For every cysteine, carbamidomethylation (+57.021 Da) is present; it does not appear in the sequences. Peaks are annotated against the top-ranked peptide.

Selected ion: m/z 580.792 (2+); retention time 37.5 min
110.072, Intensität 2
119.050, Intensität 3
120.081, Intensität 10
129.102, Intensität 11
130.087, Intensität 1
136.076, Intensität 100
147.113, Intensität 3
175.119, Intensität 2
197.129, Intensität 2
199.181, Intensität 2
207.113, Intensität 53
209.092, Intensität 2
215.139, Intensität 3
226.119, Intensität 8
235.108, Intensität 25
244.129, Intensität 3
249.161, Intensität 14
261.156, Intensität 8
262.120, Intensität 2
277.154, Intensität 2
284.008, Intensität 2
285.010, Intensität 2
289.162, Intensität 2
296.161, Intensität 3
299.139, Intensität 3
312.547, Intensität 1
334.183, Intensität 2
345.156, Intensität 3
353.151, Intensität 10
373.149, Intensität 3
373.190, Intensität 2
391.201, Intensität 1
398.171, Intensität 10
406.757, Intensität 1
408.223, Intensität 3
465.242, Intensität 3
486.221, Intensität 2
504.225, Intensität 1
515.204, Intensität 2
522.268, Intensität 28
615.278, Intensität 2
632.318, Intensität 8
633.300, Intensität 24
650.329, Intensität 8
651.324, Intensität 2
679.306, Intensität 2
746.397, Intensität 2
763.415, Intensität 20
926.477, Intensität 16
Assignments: 120.081 (imm. F), 129.102 (y1-H2O), 130.087 (y1-NH3), 136.076 (imm. Y), 147.113 (y1), 207.113 (a2), 235.108 (b2), 244.129 (y2-NH3), 249.161 (YL-CO internal), 261.156 (y2), 262.120 (FN internal), 277.154 (YL internal), 391.201 (y3-NH3), 398.171 (b3), 408.223 (y3), 465.242 (y4), 522.268 (y5), 633.300 (y6-NH3), 650.329 (y6), 679.306 (b6-NH3), 746.397 (y7-NH3), 763.415 (y7), 926.477 (y8)
Best hit: AYYLQGGFNK
Match probability: 0.99
Intensity explained: 83%; Bond coverage: 8 of 9; Source protein: Dual specificity protein phosphatase 7 (DUSP7, Q16829); Position in protein: 168-177; Protein's organism: Homo sapiens

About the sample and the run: The sample derives from Homo sapiens. Fragmented using HCD.